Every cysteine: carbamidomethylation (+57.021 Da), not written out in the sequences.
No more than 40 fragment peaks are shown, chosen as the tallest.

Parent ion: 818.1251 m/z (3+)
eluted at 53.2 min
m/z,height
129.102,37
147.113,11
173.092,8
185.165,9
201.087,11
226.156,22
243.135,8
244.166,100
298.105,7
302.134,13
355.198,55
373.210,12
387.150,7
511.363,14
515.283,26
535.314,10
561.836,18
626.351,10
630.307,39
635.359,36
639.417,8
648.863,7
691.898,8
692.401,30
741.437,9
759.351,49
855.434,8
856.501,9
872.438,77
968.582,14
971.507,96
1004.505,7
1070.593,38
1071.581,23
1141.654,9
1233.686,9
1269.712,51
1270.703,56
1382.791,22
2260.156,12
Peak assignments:
y1 +K 147.113
y2 +P 244.166
y3 +E 373.210
y5 +AA 515.283
y6 +D 630.307
y7 +E 759.351
y8 +I 872.438
y9 +V 971.507
y10 +V 1070.593
b5 511.363
b6 +Q 639.417
b9 +DTI 968.582
b10(2+) +T 535.314
b12 +AE 1269.712
b12(2+) 635.359
b13 +L 1382.791
b13(2+) 691.898
b14(2+) +V 741.437
y1-H2O 129.102
y2-H2O 226.156
y3-H2O 355.198
b11-H2O(2+) 561.836
b12-H2O(2+) 626.351
internal TA 173.092
internal AE 201.087
internal EL 243.135
internal TAE 302.134
internal EDAA 387.150
Suggested sequence: KVLGLQDTITAELVVIEDAAEPK (0.99)
Mods: none; Formula: C109H186N26O37; Share of listed intensity explained: 81%; Backbone bonds with an ion: 14 of 22; Observed mass: 2451.353 Da; Order not shown by the fragments: K1-L5, D7-I9, A11-E12

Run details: The sample under study is from Homo sapiens. The sample: material: lens fiber cells; extract: urea-insoluble fraction. Proteins were cut into peptides with trypsin. Acquired on Q Exactive with HCD.